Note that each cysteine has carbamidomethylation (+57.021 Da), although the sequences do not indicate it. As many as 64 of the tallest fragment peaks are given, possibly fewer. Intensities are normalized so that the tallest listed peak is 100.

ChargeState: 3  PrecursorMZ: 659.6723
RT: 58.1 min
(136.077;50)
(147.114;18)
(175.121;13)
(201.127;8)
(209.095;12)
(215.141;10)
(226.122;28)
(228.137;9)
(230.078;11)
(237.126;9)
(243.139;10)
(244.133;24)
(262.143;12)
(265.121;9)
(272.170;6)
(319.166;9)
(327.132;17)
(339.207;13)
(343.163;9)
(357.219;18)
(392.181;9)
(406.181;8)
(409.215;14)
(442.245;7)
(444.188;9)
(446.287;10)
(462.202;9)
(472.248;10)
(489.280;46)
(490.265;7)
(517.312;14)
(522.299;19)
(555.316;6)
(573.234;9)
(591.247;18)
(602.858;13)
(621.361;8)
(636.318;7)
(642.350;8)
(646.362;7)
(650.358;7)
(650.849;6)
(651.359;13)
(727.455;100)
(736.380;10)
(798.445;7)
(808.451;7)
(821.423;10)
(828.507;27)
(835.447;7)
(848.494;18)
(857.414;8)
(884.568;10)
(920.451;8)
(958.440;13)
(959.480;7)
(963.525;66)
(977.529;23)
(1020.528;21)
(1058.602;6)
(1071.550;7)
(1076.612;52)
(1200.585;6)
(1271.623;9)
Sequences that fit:
  ATYGITVAELTGDHQLCK | likely
Ions assigned:
(136.077;50) <Y immonium>
(147.114;18) <y1>
(175.121;13) <none>
(201.127;8) <none>
(209.095;12) <none>
(215.141;10) <none>
(226.122;28) <none>
(228.137;9) <none>
(230.078;11) <none>
(237.126;9) <none>
(243.139;10) <none>
(244.133;24) <none>
(262.143;12) <none>
(265.121;9) <none>
(272.170;6) <none>
(319.166;9) <none>
(327.132;17) <none>
(339.207;13) <none>
(343.163;9) <none>
(357.219;18) <none>
(392.181;9) <y6-NH3^2>
(406.181;8) <none>
(409.215;14) <none>
(442.245;7) <none>
(444.188;9) <none>
(446.287;10) <none>
(462.202;9) <none>
(472.248;10) <none>
(489.280;46) <none>
(490.265;7) <none>
(517.312;14) <none>
(522.299;19) <none>
(555.316;6) <none>
(573.234;9) <none>
(591.247;18) <none>
(602.858;13) <none>
(621.361;8) <none>
(636.318;7) <y11^2>
(642.350;8) <none>
(646.362;7) <none>
(650.358;7) <none>
(650.849;6) <none>
(651.359;13) <none>
(727.455;100) <none>
(736.380;10) <y13^2>
(798.445;7) <none>
(808.451;7) <none>
(821.423;10) <y15^2>
(828.507;27) <none>
(835.447;7) <none>
(848.494;18) <none>
(857.414;8) <y7>
(884.568;10) <none>
(920.451;8) <none>
(958.440;13) <y8>
(959.480;7) <none>
(963.525;66) <none>
(977.529;23) <none>
(1020.528;21) <none>
(1058.602;6) <none>
(1071.550;7) <y9>
(1076.612;52) <none>
(1200.585;6) <y10>
(1271.623;9) <y11>

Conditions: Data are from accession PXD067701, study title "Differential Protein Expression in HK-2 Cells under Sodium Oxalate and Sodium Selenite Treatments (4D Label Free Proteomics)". The sample derives from Homo sapiens. Recorded for this sample: strain: HK-2; material: cells; treatment: sodium oxalate. Protein digestion was performed with trypsin. Acquisition details: instrument Q Exactive, fragmentation HCD.